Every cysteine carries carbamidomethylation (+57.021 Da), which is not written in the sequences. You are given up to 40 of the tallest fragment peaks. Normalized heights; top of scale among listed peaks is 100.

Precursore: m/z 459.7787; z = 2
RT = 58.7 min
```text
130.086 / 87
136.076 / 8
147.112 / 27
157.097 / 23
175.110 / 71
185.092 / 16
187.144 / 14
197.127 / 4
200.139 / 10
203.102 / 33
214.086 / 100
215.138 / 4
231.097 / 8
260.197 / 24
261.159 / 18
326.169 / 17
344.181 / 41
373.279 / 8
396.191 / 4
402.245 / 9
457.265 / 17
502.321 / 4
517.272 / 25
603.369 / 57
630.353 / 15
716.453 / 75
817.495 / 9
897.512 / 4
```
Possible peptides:
1. TTLTEILK - 0.99
Modified residues: none
Calculated monoisotopic mass: 917.5433 Da
From protein: Alpha-1-antichymotrypsin (SERPINA3, P01011)
Organism: Homo sapiens
Termini: one end was not made by the enzyme
What each peak is: y1-17 at 130.086, y1 at 147.112, b2-18 at 185.092, int TL-28 at 187.144, int TL-18 at 197.127, b2 at 203.102, int TL at 215.138, int TE at 231.097, y2 at 260.197, int LTE-18 at 326.169, int LTE at 344.181, y3 at 373.279, int LTEI at 457.265, y4 at 502.321, y5 at 603.369, y6 at 716.453, y7 at 817.495

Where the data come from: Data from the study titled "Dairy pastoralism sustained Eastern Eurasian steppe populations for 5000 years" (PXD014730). The sample comes from Homo sapiens. Ancient dental calculus from individuals at archaeological sites in the Eastern Eurasian steppe was analysed by shotgun proteomics to detect dietary milk proteins. The aim was to date the onset of ruminant and horse dairying across about 5000 years. Sample conditions: material: dental calculus; extract: demineralized, SP3 protein extraction. The protease used was trypsin. Run on Q Exactive.